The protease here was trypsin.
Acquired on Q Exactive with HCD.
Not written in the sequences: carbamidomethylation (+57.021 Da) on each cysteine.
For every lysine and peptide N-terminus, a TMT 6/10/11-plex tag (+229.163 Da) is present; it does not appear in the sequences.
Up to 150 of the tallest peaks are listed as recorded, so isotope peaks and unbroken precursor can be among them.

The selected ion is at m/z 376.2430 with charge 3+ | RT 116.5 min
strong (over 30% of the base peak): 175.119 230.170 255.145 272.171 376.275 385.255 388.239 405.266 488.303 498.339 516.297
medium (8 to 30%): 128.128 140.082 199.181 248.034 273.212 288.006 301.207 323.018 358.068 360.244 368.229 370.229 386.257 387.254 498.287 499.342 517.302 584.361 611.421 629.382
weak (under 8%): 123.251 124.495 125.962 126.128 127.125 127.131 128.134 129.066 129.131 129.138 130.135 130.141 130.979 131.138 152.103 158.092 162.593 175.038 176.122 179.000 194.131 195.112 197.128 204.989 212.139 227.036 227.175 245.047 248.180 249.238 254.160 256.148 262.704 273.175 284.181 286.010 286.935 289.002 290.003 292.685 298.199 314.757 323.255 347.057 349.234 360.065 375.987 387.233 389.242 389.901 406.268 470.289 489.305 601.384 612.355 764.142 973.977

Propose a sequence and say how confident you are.
ASQIIIPR (confidence 0.99)

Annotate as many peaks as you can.
  516.297 b3
  498.339 y4
  272.171 y2
  175.119 y1
  388.239 b2
  385.255 y3
  255.145 y2-NH3
  488.303 a3
  230.170 cleaved tag
  301.207 b1
  499.342 y4 M+1
  629.382 b4
  370.229 b2-H2O
  498.287 b3-H2O
  517.302 b3 M+1
  273.212 a1
  611.421 y5
  199.181 internal II-CO
  128.128 tag reporter
  386.257 y3 M+1
  360.244 a2
  368.229 y3-NH3
  601.384 a4
  158.092 y1-NH3
  389.242 b2 M+1
  130.135 tag reporter
  129.131 tag reporter
  489.305 a3 M+1
  127.131 tag reporter
  612.355 b4-NH3
  128.134 tag reporter
  227.175 internal II
  126.128 tag reporter
  127.125 tag reporter
  254.160 y2-H2O
  131.138 tag reporter
  256.148 y2-NH3 M+1
  130.141 tag reporter
  273.175 y2 M+1
  129.138 tag reporter
  176.122 y1 M+1

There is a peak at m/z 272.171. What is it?
That peak, m/z 272.171, is y2: the last 2 residues (PR), charge 1+.